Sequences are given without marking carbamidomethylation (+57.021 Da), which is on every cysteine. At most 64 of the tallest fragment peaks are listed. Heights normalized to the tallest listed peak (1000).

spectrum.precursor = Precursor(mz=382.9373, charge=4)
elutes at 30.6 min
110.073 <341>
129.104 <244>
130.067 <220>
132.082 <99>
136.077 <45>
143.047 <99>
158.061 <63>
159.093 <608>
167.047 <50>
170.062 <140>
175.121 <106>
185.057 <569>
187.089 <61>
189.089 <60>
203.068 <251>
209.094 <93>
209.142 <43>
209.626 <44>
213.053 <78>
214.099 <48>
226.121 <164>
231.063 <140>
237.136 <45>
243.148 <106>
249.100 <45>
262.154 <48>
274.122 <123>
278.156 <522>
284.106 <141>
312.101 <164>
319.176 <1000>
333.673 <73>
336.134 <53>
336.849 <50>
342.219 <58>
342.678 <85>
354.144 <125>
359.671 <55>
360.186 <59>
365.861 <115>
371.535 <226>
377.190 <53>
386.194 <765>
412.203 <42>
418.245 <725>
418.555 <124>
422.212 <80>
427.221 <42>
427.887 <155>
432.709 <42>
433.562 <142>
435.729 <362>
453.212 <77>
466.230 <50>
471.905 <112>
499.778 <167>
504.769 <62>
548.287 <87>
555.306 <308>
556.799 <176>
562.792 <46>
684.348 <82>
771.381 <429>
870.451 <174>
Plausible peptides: {"DDWNKVSEHVGSR": "confident"}
Molecular formula: C64H97N21O23
Explained intensity: 69%
Order taken from the database: none
Peak labels:
319.176: y3
386.194: y7 2+
418.245: y4
159.093: immonium W
278.156: y5 2+
771.381: y7
435.729: y8 2+
110.073: immonium H
555.306: y5
203.068: a2
371.535: y10 3+
556.799: y10 2+
870.451: y8
499.778: y9 2+
433.562: y11 3+
231.063: b2
354.144: int. SEH
471.905: y12 3+
243.148: int. NK
175.121: y1
548.287: y10-NH3 2+
342.678: y6 2+
684.348: y6
213.053: b2-H2O
453.212: int. VSEH
333.673: y6-H2O 2+
342.219: int. NKV
377.190: y7-H2O 2+
336.134: int. SEH-H2O
262.154: y2
237.136: int. HV
209.626: y4 2+
209.142: int. HV-CO

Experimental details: The sample under study is from Homo sapiens. Protease: trypsin. Fragmentation type: HCD.